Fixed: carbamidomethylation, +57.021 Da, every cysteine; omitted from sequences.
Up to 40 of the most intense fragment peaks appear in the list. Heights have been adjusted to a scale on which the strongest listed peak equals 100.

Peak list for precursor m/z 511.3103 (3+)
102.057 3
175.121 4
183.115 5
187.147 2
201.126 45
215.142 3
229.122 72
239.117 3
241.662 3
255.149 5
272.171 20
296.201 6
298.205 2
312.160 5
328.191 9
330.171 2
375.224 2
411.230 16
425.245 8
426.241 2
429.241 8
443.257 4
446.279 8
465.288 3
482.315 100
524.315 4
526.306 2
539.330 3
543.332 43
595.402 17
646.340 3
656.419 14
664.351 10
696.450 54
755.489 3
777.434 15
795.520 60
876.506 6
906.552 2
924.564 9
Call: THPLTNLVLPGITR - secure
Calculated mass: 1530.8882 Da | Error: +13.6 ppm | Bonds covered: 7 of 13 | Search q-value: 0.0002 | Protein match: D-alanine aminotransferase (dat, A0A1D2L7U6)
Fragment assignments:
- 175.121: y1
- 446.279: y4
- 543.332: y5
- 272.171: y5++
- 656.419: y6
- 755.489: y7
- 239.117: b2
- 664.351: b6
- 777.434: b7
- 876.506: b8
- 526.306: y5-NH3
- 646.340: b6-H2O
- 426.241: int. PLTN
- 539.330: int. PLTNL

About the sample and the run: Experimental condition: material: bacterial cells; medium: meat simulation medium; time: exponential growth phase. Digestion protease: trypsin. Instrument: Q Exactive HF-X, HCD.